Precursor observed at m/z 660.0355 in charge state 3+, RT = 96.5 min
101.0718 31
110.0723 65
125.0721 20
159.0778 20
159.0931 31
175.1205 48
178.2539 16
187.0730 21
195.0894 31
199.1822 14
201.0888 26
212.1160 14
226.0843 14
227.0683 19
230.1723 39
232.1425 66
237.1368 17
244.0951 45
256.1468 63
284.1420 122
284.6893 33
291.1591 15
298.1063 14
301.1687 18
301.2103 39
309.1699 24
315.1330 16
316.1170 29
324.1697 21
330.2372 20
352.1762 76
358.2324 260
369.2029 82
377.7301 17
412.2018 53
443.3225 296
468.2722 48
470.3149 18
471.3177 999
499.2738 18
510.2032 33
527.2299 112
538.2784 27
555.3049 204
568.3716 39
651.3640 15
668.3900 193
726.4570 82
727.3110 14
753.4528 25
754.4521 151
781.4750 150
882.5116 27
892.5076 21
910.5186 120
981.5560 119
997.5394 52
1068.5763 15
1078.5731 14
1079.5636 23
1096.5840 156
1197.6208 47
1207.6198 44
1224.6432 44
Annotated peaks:
  175.1205 y1 +R
  232.1425 y2 +G
  369.2029 y3 +H
  468.2722 y4 +V
  555.3049 y5 +S
  668.3900 y6 +L
  781.4750 y7 +L
  910.5186 y8 +E
  981.5560 y9 +A
  1096.5840 y10 +D
  1224.6432 y11 +Q
  301.2103 b1 +[TMT6plex]-A
  358.2324 b2 +G
  471.3177 b3 +I
  568.3716 b4 +P
  754.4521 b5 +W
  882.5116 b6 +Q
  997.5394 b7 +D
  1068.5763 b8 +A
  1197.6208 b9 +E
  352.1762 y3-NH3
  538.2784 y5-NH3
  651.3640 y6-NH3
  892.5076 y8-H2O
  1078.5731 y10-H2O
  1079.5636 y10-NH3
  1207.6198 y11-NH3
  330.2372 a2
  443.3225 a3
  726.4570 a5
  159.0778 internal DA-CO
  187.0730 internal DA
  195.0894 internal HG
  201.0888 internal AE
  237.1368 internal VH
  244.0951 internal QD
  256.1468 internal PW-CO
  284.1420 internal PW
  298.1063 internal DAE-H2O
  315.1330 internal QDA
  316.1170 internal DAE
  324.1697 internal SVH
  412.2018 internal PWQ
  527.2299 internal PWQD
  727.3110 internal PWQDAE
  101.0718 immonium Q
  110.0723 immonium H
  159.0931 immonium W
  230.1723 cleaved tag
Putative IDs:
1. [TMT6plex]-AGIPWQDAELLSVHGR (0.99)
Modified residues: a TMT 6/10/11-plex tag on the N-terminus
Error: +10.7 ppm
Intensity explained: 93%
Bonds covered: 15 of 15
Protein match: Precorrin-6y C5,15-methyltransferase (Decarboxylating), CbiE subunit (Dhaf_1296, B8G234)
Organism: Desulfitobacterium hafniense
Neutral mass: 1977.085 Da

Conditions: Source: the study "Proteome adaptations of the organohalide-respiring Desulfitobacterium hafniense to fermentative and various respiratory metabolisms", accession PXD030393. The biological source of the sample is Desulfitobacterium hafniense DCB-2. Sample conditions: strain: DCB-2; material: cells; extract: OFF-Gel peptide fraction; fraction: 05. Protein cleavage by trypsin. Note that the data were acquired on Orbitrap Fusion Lumos with HCD fragmentation.